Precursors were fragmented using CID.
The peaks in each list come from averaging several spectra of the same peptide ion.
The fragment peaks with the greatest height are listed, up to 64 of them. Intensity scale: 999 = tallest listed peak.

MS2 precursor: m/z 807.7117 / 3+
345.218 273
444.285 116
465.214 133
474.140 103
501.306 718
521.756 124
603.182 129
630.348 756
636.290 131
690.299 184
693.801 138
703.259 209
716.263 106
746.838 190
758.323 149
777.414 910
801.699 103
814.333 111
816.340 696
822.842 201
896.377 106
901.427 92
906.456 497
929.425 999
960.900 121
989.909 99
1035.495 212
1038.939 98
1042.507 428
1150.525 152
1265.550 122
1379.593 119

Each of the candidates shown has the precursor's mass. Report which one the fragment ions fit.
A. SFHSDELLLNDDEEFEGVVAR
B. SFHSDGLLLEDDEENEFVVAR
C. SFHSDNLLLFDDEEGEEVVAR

The answer is SFHSDELLLNDDEEFEGVVAR, option A.

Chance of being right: 0.99
Annotated peaks: 345.218 [y3], 444.285 [y4], 465.214 [b8^2], 474.140 [NDDE internal], 501.306 [y5], 521.756 [b9^2], 630.348 [y6], 636.290 [b11^2], 690.299 [y12^2], 693.801 [b12^2], 703.259 [b6], 746.838 [y13^2], 758.323 [b13^2], 777.414 [y7], 801.699 [parent-H2O^3], 814.333 [b14-NH3^2], 816.340 [b7], 822.842 [b14^2], 896.377 [b15^2], 901.427 [a8], 906.456 [y8], 929.425 [b8], 960.900 [b16^2], 1035.495 [y9], 1038.939 [b18^2], 1042.507 [b9], 1150.525 [y10], 1265.550 [y11], 1379.593 [y12]